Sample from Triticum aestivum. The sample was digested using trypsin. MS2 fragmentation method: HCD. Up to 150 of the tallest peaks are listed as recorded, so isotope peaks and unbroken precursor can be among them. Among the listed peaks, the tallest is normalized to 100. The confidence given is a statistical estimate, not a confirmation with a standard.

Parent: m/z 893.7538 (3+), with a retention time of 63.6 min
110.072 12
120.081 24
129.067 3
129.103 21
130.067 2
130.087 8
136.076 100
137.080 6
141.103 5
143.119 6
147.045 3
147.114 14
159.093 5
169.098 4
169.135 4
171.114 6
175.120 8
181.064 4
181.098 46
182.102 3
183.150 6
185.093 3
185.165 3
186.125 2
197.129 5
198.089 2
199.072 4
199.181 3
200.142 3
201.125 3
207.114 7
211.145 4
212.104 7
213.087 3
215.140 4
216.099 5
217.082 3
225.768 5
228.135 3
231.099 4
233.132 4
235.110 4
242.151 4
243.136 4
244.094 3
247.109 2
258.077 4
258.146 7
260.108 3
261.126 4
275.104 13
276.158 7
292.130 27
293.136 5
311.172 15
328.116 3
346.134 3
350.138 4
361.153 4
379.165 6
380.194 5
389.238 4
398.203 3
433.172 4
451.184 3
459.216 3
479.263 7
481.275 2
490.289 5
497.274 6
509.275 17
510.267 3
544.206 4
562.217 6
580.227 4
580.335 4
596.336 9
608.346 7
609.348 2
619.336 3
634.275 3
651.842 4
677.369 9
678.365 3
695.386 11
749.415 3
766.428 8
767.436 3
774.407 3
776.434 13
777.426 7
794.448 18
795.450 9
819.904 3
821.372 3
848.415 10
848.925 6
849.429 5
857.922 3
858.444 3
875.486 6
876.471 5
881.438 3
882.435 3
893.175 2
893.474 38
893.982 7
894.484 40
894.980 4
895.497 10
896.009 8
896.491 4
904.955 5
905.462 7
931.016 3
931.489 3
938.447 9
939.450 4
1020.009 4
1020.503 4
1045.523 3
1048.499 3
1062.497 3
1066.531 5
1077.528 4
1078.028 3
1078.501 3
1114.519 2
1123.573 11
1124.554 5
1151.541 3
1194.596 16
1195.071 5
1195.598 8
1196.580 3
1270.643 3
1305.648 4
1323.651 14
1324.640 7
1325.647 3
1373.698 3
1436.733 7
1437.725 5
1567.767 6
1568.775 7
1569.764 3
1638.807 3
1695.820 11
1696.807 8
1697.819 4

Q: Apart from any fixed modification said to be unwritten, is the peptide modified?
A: No modification to report.

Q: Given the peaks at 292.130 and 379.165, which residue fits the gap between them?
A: Observed difference: 87.035. Matching residue: serine (S). Residue mass: 87.032.

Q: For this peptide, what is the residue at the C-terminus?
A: Lysine, written K.

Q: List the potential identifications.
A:
- YQSFDTEIGAMIEAGKGDFETLEK - 99%

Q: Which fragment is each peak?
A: immonium F at 120.08, internal-GA at 129.07, y1-H2O at 129.10, y2-NH3^2 at 130.07, y1-NH3 at 130.09, immonium Y at 136.08, immonium Y isotope at 137.08, internal-IG-CO at 143.12, y1 at 147.11, internal-IG at 171.11, internal-GK at 186.13, internal-TL-H2O at 197.13, internal-QS-H2O at 198.09, internal-DT-H2O at 199.07, internal-SF-CO at 207.11, internal-TE-H2O at 213.09, internal-TL at 215.14, internal-QS at 216.10, internal-DT at 217.08, internal-TE at 231.10, internal-SF at 235.11, internal-IGA at 242.15, internal-EI at 243.14, y2-H2O at 258.15, internal-GAM at 260.11, b2-NH3 at 275.10, y2 at 276.16, b2 at 292.13, b2 isotope at 293.14, internal-SFD at 350.14, b3-H2O at 361.15, b3 at 379.17, y3 at 389.24, internal-SFDT at 451.18, y4 at 490.29, y5 at 619.34, y15^2 at 819.90, y16^2 at 848.42, y7 at 881.44, y7 isotope at 882.44, y17^2 at 904.96, y17^2 isotope at 905.46, y8 at 938.45, y8 isotope at 939.45, y19^2 at 1020.01, y19^2 isotope at 1020.50, y9 at 1066.53, y20^2 at 1077.53, y20^2 isotope at 1078.03, y10 at 1123.57, y11 at 1194.60, y11 isotope at 1195.60, y12-H2O at 1305.65, y12 at 1323.65, y13 at 1436.73, y13 isotope at 1437.73, y14 at 1567.77, y14 isotope at 1568.78, y15 at 1638.81, y16 at 1695.82

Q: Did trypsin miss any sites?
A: 1 in total, after K16.

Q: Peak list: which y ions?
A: y1, y2, y3, y4, y5, y7, y8, y9, y10, y11, y12, y13, y14, y15, y16, y17, y19 and y20.